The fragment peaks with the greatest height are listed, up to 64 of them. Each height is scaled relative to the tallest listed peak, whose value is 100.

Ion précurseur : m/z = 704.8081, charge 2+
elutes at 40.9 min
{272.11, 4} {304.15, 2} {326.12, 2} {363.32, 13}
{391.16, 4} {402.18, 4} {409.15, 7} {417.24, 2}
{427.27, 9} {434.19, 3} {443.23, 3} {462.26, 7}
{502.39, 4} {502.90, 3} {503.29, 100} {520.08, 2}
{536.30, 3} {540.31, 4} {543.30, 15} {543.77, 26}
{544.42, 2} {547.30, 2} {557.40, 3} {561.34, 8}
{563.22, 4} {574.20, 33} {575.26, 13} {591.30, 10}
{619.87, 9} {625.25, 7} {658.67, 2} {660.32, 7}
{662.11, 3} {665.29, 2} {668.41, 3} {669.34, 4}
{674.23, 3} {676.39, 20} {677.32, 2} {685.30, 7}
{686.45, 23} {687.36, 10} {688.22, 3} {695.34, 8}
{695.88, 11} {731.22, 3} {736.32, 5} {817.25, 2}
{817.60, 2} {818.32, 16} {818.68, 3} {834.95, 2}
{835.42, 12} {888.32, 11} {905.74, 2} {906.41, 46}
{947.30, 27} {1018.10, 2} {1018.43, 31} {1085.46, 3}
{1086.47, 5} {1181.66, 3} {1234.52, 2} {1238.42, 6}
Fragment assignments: 503.29 y4, 574.20 y5 +A, 818.32 y7 +DE, 947.30 y8 +E, 1018.43 y9 +A, 1181.66 y10 +Y, 619.87 y11++ +G, 669.34 y12++ +V, 391.16 b4, 462.26 b5 +A, 591.30 b6 +E, 835.42 b8 +DE, 906.41 b9 +A, 1234.52 b12 +PAC[+57.0215], 685.30 y6-H2O, 888.32 b9-H2O, 363.32 a4, 434.19 a5, 695.88 prec-H2O++, 575.26 y5 isotope
Matches:
  AVGYAEDEAPAC[+57.0215]R (99%)
Intensity explained: 60%
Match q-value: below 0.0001
Observed mass: 1407.602 Da

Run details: The material is from Prymnesium parvum. Sample conditions: strain: 12B1; material: lyophilized cell pellet; extract: tryptic peptides (urea/SDS lysate). The peptides result from digestion with trypsin. MS/MS on Orbitrap Fusion, fragmentation by CID. Low-resolution MS/MS; allow 0.5 m/z on fragment masses.